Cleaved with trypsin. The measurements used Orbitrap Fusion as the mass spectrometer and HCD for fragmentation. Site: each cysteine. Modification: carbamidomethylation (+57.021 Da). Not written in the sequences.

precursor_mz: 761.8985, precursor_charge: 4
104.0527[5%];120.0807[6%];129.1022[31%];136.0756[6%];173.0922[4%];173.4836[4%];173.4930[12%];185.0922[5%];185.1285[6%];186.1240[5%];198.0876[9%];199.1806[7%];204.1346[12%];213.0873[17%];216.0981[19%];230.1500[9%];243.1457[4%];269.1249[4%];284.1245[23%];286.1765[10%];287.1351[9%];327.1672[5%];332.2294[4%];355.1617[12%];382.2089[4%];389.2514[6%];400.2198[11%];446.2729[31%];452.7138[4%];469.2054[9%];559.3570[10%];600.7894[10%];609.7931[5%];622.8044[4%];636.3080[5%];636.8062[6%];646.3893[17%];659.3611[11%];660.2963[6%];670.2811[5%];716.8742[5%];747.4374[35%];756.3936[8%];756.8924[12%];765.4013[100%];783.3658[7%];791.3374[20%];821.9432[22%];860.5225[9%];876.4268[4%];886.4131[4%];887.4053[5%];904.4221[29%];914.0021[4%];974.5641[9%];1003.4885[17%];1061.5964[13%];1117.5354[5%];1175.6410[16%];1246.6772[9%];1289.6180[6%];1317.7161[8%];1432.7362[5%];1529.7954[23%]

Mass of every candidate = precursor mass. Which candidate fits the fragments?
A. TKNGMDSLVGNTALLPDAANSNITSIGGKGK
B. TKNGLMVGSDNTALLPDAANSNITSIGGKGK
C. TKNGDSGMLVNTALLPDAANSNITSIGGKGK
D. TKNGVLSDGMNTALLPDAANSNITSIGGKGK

Candidate C. Matched b and y ion counts: 25 for A, 25 for B, 29 for C and 25 for D.

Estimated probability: 0.99
Assigned peaks:
- 104.05: imm(M)
- 129.10: y(1)-H2O
- 173.09: int TA
- 185.09: int PD-CO
- 185.13: int AL
- 186.12: y(2)-H2O
- 198.09: int NT-H2O
- 204.13: y(2)
- 213.09: int PD
- 216.10: int NT
- 230.15: b(2)
- 243.15: int KN
- 269.12: int NTA-H2O
- 284.12: int PDA
- 286.18: int TAL
- 287.14: int NTA
- 327.17: b(3)-NH3
- 332.23: y(3)
- 355.16: int PDAA
- 389.25: y(4)
- 400.22: int NTAL
- 446.27: y(5)
- 452.71: b(9) 2+
- 469.21: int PDAAN
- 559.36: y(6)
- 600.79: b(12)-H2O 2+
- 609.79: b(12) 2+
- 636.31: b(13)-H2O 2+
- 636.81: b(13)-H2O 2+ iso1
- 646.39: y(7)
- 659.36: y(14) 2+
- 660.30: b(7)
- 716.87: y(15) 2+
- 747.44: y(8)
- 756.39: y(16)-H2O 2+
- 756.89: y(16)-NH3 2+
- 765.40: y(16) 2+
- 791.34: b(8)
- 821.94: y(17) 2+
- 860.52: y(9)
- 876.43: a(9)
- 886.41: b(9)-H2O
- 904.42: b(9)
- 914.00: y(19) 2+
- 974.56: y(10)
- 1003.49: b(10)
- 1061.60: y(11)
- 1117.54: b(11)
- 1175.64: y(12)
- 1246.68: y(13)
- 1289.62: b(13)
- 1317.72: y(14)
- 1432.74: y(15)
- 1529.80: y(16)